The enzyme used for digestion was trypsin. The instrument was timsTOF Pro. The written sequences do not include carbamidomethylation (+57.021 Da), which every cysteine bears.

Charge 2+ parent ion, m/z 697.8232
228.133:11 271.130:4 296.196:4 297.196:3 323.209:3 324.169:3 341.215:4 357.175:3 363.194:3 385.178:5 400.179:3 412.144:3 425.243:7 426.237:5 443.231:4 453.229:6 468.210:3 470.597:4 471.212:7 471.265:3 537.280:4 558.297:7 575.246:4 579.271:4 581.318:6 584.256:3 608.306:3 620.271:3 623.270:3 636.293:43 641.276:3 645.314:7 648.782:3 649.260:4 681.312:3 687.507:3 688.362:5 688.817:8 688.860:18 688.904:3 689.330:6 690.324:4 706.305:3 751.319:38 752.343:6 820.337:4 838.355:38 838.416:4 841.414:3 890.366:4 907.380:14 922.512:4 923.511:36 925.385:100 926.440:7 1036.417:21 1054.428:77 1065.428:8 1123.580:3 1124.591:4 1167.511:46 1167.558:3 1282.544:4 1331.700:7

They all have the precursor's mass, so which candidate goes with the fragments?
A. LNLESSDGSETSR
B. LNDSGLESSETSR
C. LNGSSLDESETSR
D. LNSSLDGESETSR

Final answer: A, LNLESSDGSETSR. Matched b and y ion counts: 12 for A, 6 for B, 6 for C and 6 for D.

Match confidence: 0.99
Marked peaks: y(9)+ 925.39 | y(10)+ 1054.43 | y(11)+ 1167.51 | y(6)+ 636.29 | y(8)+ 838.36 | y(7)+ 751.32 | y(10)-H2O+ 1036.42 | y(9)-H2O+ 907.38 | b(2)+ 228.13 | precursor-H2O++ 688.82 | b(4)-NH3+ 453.23 | b(3)+ 341.22 | y(5)+ 579.27 | y(8)-H2O+ 820.34 | y(11)-H2O++ 575.25 | internal-NLE 357.18 | y(11)++ 584.26 | y(3)+ 363.19 | b(3)-H2O+ 323.21 | y(12)++ 641.28